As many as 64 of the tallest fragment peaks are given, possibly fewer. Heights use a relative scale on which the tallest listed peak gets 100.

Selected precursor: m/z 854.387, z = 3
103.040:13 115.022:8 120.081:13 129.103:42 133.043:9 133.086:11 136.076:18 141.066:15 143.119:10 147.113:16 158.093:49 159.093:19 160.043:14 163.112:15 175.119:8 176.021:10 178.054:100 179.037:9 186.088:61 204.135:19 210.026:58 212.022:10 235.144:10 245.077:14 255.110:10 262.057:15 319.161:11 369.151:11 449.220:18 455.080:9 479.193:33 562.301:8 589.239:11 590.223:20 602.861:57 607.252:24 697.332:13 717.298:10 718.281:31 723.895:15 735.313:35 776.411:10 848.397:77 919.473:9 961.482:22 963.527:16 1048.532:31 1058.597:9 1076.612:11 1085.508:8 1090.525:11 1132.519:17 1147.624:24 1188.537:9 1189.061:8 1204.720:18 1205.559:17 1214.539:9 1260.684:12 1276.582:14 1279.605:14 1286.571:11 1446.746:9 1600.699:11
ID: NASNPLAHYDTTADEILQQC(+57.02)DGK (very strong)
Modifications: carbamidomethylation on C20
Molecular formula: C106H165N31O41S
Monoisotopic mass: 2560.1500 Da
Ions assigned: y7 = 848.397, b2 = 186.088, a2 = 158.093, y1-H2O = 129.103, y6 = 735.313, y4 = 479.193, y6-NH3 = 718.281, y5 = 607.252, y8 = 961.482, y5-NH3 = 590.223, y2 = 204.135, immonium Y = 136.076, y10 = 1205.559, y1 = 147.113, y11 = 1276.582, int(DE) = 245.077, int(PLAHYD) = 697.332, y9 = 1090.525, y3 = 319.161, b15 = 1600.699, y5-H2O = 589.239, b4-H2O = 369.151, b3-H2O = 255.110, y6-H2O = 717.298, y21²⁺ = 1188.537, immonium C(cam) = 133.043

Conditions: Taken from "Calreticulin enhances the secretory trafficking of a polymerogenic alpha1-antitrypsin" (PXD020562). Source organism: Homo sapiens. The enzyme used for digestion was trypsin. Fragmentation technique: HCD.